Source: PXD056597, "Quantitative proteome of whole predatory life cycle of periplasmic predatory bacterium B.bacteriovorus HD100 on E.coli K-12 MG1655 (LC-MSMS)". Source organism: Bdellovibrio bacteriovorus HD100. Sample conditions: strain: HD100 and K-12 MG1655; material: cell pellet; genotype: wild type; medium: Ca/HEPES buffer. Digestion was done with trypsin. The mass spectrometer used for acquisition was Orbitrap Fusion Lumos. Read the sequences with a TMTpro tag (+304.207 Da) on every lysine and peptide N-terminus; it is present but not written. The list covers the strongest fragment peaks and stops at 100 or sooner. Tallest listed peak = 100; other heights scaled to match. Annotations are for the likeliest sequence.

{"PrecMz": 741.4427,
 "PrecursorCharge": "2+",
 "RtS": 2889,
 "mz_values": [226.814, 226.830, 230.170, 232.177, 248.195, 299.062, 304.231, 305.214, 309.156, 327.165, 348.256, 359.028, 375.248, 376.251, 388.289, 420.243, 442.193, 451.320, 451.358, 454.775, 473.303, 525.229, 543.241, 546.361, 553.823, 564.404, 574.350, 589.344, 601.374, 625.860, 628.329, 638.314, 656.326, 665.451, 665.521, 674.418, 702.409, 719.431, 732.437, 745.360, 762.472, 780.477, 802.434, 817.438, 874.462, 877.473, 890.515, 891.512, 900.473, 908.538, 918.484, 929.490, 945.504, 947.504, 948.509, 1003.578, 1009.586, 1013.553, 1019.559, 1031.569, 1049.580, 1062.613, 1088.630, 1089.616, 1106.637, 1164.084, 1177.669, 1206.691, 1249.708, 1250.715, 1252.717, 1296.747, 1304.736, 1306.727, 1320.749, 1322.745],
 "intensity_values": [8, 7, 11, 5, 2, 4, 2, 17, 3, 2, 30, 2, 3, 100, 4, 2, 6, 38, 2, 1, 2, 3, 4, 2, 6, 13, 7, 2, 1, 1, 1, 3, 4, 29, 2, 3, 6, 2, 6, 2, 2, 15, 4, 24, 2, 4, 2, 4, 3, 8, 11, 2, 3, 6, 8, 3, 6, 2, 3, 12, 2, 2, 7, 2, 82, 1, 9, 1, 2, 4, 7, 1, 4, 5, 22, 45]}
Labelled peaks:
| m/z | ion |
|---|---|
| 451.32 | y(1) |
| 564.40 | y(2) |
| 665.45 | y(3) |
| 780.48 | y(4) |
| 908.54 | y(5) |
| 454.78 | y(5)²⁺ |
| 1009.59 | y(6) |
| 1106.64 | y(7) |
| 553.82 | y(7)²⁺ |
| 376.25 | b(1) |
| 473.30 | b(2) |
| 574.35 | b(3) |
| 702.41 | b(4) |
| 817.44 | b(5) |
| 918.48 | b(6) |
| 1031.57 | b(7) |
| 762.47 | y(4)-H2O |
| 891.51 | y(5)-NH3 |
| 1088.63 | y(7)-H2O |
| 1089.62 | y(7)-NH3 |
| 900.47 | b(6)-H2O |
| 1013.55 | b(7)-H2O |
| 348.26 | a(1) |
| 546.36 | a(3) |
| 674.42 | a(4) |
| 1003.58 | a(7) |
| 732.44 | precursor-H2O²⁺ |
| 309.16 | internal PTQ-H2O |
| 327.17 | internal PTQ |
| 442.19 | internal PTQD |
| 543.24 | internal PTQDT |
| 656.33 | internal PTQDTL |
| 305.21 | cleaved tag |
Match: APTQDTLK
Match probability: 99%
Other possibilities: nothing close
Matched intensity: 69%
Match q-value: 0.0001
Protein match: FecR protein domain-containing protein (Bd2642, Q6MJX4)
Protein's organism: Bdellovibrio bacteriovorus
Neutral mass: 1480.871 Da